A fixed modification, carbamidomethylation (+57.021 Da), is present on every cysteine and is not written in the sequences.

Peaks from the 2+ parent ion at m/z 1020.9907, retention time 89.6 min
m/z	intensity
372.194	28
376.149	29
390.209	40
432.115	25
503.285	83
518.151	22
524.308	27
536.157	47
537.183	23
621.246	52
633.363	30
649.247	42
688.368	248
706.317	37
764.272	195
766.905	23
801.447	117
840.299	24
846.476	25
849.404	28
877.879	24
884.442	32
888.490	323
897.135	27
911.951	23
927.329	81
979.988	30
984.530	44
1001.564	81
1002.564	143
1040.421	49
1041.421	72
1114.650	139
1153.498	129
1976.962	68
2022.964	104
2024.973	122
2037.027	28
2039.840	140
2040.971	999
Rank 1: SDADM(+15.99)LDYLLSLGQISQR
Conf.: secure
Mods: oxidation on M5; Chemical formula: C86H141N23O32S; Theoretical neutral mass: 2039.9834 Da; Bonds covered: 11 of 17; From protein: Protein FAM151A (FAM151A, F1N3E9); Position in protein: 49-66; Precursor neutral mass: 2039.967 Da; Residues whose order the peaks leave open: S1-A3, D4-M5, G13-Q14, S16-R18
Peak annotations:
372.194	28	y3-H2O
376.149	29	internal DM(+15.99)L
390.209	40	y3
432.115	25	?
503.285	83	y4
518.151	22	b5-H2O
524.308	27	?
536.157	47	b5
537.183	23	?
621.246	52	a6
633.363	30	?
649.247	42	b6
688.368	248	y6
706.317	37	?
764.272	195	b7
766.905	23	?
801.447	117	y7
840.299	24	?
846.476	25	?
849.404	28	?
877.879	24	?
884.442	32	y15++
888.490	323	y8
897.135	27	?
911.951	23	?
927.329	81	b8
979.988	30	?
984.530	44	y9-NH3
1001.564	81	y9
1002.564	143	?
1040.421	49	b9
1041.421	72	?
1114.650	139	y10
1153.498	129	b10
1976.962	68	?
2022.964	104	?
2024.973	122	?
2037.027	28	?
2039.840	140	?
2040.971	999	prec

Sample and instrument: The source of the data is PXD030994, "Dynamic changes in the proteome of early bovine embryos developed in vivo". Species sampled: Bos taurus. Embryo pools lysed, reduced, alkylated and Trypsin/LysC digested with PreOmics iST kit; one embryo-equivalent (~300 ng) on Aurora C18 nanoLC column, 120 min gradient, timsTOF Pro DDA-PASEF; spectral counting quantification. Conditions of this sample: strain: Holstein (donor dams); material: pooled embryos; setting: developed in vivo; time: blastocyst. The proteins underwent trypsin digestion. Mass spectrometer used: timsTOF Pro.